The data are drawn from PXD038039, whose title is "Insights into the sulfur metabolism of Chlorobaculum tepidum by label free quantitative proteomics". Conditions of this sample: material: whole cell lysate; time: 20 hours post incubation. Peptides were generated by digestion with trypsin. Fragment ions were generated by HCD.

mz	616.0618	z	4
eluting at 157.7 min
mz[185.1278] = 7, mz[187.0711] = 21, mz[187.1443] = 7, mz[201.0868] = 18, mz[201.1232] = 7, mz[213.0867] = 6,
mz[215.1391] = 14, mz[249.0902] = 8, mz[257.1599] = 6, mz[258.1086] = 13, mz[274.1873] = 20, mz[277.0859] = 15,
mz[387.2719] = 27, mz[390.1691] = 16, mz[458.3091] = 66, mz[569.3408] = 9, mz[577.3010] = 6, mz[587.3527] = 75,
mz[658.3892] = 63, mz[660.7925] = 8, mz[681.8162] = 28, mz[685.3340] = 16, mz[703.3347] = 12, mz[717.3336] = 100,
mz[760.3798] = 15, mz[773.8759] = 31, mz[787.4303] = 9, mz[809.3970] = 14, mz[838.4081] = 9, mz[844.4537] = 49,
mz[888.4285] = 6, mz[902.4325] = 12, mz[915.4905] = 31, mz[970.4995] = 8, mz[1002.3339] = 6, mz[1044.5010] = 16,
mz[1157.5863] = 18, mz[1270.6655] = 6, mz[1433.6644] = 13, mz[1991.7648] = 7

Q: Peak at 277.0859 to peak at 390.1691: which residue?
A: The difference is 113.0832, which corresponds to leucine or isoleucine (L/I), residue mass 113.0841.

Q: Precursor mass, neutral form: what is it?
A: The m/z less the proton mass (1.00728), all multiplied by 4, is 2460.218 Da.

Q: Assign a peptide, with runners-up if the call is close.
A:
- M[Oxidation]EIDKDRTDLEAIAGEAEALVR (secure)

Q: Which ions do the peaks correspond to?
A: internal AI (185.1278), internal GE (187.0711), internal EA (201.0868), b2-CH4SO (213.0867), a2 (249.0902), y2-NH3 (257.1599), internal AGE (258.1086), y2 (274.1873), b2 (277.0859), y3 (387.2719), b3 (390.1691), y4 (458.3091), y5-H2O (569.3408), y5 (587.3527), y6 (658.3892), b11++ (681.8162), b12++ (717.3336), b13++ (773.8759), y7 (787.4303), b14++ (809.3970), y8 (844.4537), b16++ (902.4325), y9 (915.4905), b12 (1433.6644)

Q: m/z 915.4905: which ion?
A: It is y9 at m/z 915.4905: the last 9 residues (AGEAEALVR), charge 1+.

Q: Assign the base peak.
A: The annotation at m/z 717.3336 is b12++, which stands for the first 12 residues (MEIDKDRTDLEA), charge 2+.

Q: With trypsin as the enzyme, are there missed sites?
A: 2: after K5 and R7.